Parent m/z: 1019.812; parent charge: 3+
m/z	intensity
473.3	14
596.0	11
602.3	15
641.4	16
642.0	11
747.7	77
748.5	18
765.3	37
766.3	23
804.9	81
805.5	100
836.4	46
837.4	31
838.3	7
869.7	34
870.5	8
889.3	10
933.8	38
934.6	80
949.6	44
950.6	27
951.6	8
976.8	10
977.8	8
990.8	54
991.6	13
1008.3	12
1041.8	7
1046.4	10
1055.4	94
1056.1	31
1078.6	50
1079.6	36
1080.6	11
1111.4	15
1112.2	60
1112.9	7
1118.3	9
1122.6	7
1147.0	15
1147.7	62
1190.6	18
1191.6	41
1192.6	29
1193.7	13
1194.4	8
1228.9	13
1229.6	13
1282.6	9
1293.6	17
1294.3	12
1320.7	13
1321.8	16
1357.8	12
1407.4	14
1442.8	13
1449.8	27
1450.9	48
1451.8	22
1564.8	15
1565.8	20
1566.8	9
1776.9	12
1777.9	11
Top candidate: [TMT6plex]-AREEFASTC[Carbamidomethyl]PDDEEIELAYEQVAR, 99%
Matched intensity: 57%; Taxon: Rattus norvegicus; Termini: one end was not made by the enzyme; Order not shown by the fragments: A1-C9, P10-D11, Q21-R24
Fragment matches: 473.3 [y4+], 602.3 [y5+], 765.3 [y6+], 836.4 [y7+], 949.6 [y8+], 1078.6 [y9+], 1191.6 [y10+], 1320.7 [y11+], 1449.8 [y12+], 1564.8 [y13+], 1776.9 [y15+], 889.3 [y15++], 641.4 [b9++], 747.7 [b11++], 804.9 [b12++], 869.7 [b13++], 933.8 [b14++], 990.8 [b15++], 1055.4 [b16++], 1111.4 [b17++], 1147.0 [b18++], 1228.9 [b19++], 1293.6 [b20++], 766.3 [y6+ isotope], 837.4 [y7+ isotope], 950.6 [y8+ isotope], 1079.6 [y9+ isotope], 1192.6 [y10+ isotope], 1777.9 [y15+ isotope]

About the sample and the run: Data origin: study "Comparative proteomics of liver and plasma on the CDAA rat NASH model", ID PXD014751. The sample originates from Rattus norvegicus. Recorded for this sample: strain: Han Wistar (RjHan:WI); time: 12 weeks on diet; diet: CDAA and CSAA animals mixed in one TMT plex. Proteolysis: trypsin. Tandem mass spectra were obtained on Orbitrap Fusion Lumos by means of CID fragmentation. Fragment m/z values are accurate only to about 0.5.